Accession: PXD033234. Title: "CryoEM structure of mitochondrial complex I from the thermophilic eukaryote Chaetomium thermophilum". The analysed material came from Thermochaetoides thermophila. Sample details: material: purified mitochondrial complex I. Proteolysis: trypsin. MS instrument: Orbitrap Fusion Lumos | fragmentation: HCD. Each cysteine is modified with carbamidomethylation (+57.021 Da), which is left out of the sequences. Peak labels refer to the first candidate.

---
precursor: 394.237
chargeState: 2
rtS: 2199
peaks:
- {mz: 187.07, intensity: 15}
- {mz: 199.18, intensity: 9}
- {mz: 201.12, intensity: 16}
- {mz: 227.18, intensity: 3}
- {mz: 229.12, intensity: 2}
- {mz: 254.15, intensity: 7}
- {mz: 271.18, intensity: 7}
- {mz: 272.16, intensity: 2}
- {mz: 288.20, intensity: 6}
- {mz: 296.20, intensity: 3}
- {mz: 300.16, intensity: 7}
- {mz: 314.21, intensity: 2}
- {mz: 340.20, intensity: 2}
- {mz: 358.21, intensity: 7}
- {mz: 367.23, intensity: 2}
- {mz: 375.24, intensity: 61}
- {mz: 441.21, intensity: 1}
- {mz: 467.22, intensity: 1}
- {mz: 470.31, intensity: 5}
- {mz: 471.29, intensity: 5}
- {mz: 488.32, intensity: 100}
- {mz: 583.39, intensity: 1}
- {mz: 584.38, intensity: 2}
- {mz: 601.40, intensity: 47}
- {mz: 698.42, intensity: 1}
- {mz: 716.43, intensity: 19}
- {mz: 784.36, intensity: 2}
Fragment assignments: 288.20 (y2 +LR), 375.24 (y3 +S), 488.32 (y4 +L), 601.40 (y5 +I), 716.43 (y6 +D), 187.07 (b2 +AD), 300.16 (b3 +I), 271.18 (y2-NH3), 358.21 (y3-NH3), 470.31 (y4-H2O), 471.29 (y4-NH3), 583.39 (y5-H2O), 584.38 (y5-NH3), 698.42 (y6-H2O), 272.16 (a3), 199.18 (internal IL-CO), 201.12 (internal LS), 227.18 (internal IL), 229.12 (internal DI), 296.20 (internal ILS-H2O), 314.21 (internal ILS)
Top hit: ADILSLR
Posterior probability: 0.99
Mods: none | Chemical formula: C34H62N10O11 | Theoretical neutral mass: 786.4600 Da | Share of listed intensity explained: 96% | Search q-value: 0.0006